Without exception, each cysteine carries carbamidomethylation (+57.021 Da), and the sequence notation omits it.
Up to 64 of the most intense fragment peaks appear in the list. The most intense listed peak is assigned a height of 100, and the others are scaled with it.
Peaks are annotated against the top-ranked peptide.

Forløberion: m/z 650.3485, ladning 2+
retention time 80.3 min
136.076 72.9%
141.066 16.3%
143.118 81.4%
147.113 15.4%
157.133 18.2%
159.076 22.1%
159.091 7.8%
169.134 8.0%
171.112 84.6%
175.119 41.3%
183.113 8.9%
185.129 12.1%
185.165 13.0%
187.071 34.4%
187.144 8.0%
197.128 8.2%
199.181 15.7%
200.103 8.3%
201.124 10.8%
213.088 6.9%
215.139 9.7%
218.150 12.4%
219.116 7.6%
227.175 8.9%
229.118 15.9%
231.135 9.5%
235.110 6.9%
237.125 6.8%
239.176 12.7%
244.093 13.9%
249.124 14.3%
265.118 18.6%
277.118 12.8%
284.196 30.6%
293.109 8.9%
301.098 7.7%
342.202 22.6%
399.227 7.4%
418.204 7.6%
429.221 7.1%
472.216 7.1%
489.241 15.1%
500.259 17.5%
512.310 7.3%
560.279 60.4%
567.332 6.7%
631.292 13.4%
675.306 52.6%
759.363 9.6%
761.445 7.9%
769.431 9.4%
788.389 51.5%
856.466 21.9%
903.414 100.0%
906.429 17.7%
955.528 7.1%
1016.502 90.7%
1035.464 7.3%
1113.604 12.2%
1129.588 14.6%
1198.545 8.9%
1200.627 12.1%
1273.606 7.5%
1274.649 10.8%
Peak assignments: y1 +R at 175.119; y4 +GGE at 418.204; y5 +A at 489.241; y6 +A at 560.279; y7 +D at 675.306; y8 +I at 788.389; y9 +D at 903.414; y10 +L at 1016.502; y11 +I at 1129.588; y12 +A at 1200.627; b2 +VA at 171.112; b3 +I at 284.196; b5 +LD at 512.310; y5-NH3 at 472.216; a2 at 143.118; int(AI-CO) at 157.133; int(AI) at 185.129; int(IL-CO) at 199.181; int(AAG) at 200.103; int(LD-CO) at 201.124; int(IL) at 227.175; int(LD) at 229.118; int(GGE) at 244.093; int(ILD) at 342.202
Peptide matches:
#1 VAILDIDAAGGER - 0.99
Chemical formula: C55H94N16O20
Precursor error: -0.4 ppm
Intensity explained: 60%
Cleavages seen: 10 of 12
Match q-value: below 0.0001
Source protein: Short chain dehydrogenase/reductase (Rmet_3320, Q1LI34)
Position in protein: 33-45
Residues whose order the peaks leave open: G10-E12
Probably mixed in: GEADGMICGTVSTTAAHLR [z=3] - b2 at 187.071; y5 at 567.332; y7 at 769.431; y8 at 856.466; y9 at 955.528; y11 at 1113.604

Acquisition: The biological source of the sample is Cupriavidus metallidurans CH34. Recorded for this sample: medium: Tris-buffered mineral salt medium with sodium gluconate. Proteins were proteolysed with trypsin. Data were collected with HCD fragmentation on Orbitrap Exploris 480.